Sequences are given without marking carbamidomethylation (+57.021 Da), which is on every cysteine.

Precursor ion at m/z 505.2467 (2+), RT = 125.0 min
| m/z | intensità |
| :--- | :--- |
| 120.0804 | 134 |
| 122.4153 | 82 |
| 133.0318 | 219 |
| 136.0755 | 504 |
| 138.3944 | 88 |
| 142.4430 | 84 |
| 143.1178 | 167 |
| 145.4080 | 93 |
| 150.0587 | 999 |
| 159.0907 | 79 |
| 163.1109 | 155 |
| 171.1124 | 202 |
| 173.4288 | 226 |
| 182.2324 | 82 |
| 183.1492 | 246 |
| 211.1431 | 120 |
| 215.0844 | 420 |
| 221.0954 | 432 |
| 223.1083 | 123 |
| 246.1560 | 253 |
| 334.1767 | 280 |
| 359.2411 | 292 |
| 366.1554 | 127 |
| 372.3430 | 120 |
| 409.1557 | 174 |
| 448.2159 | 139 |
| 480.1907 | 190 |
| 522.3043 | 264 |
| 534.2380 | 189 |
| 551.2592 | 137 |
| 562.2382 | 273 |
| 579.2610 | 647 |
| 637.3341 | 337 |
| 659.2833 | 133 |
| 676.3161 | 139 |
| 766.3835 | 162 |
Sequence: VAYMNPIAM
Estimated confidence: 0.99
Lower-ranked matches: nothing close
Modified residues: none
Theoretical neutral mass: 1008.4773 Da
Intensity explained: 54%
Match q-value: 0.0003
Precursor neutral mass: 1008.479 Da
Residues the ladder does not order: V1-A2, M4-N5
Annotation: 136.0755 -> imm(Y); 143.1178 -> a2; 150.0587 -> y1; 171.1124 -> b2; 183.1492 -> int(PI-CO); 211.1431 -> int(PI); 221.0954 -> y2; 334.1767 -> b3; 409.1557 -> int(YMN); 480.1907 -> int(AYMN); 562.2382 -> b5-NH3; 579.2610 -> b5; 659.2833 -> b6-NH3; 676.3161 -> b6

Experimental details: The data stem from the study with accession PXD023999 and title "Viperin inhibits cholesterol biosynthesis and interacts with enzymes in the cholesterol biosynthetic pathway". Organism: Homo sapiens. Conditions of this sample: strain: HEK293T; material: cells; genotype: 3x-FLAG empty vector; treatment: anti-FLAG pull-down; extract: anti-FLAG immunoprecipitation. Protein cleavage by trypsin. Acquired on Orbitrap Fusion with HCD.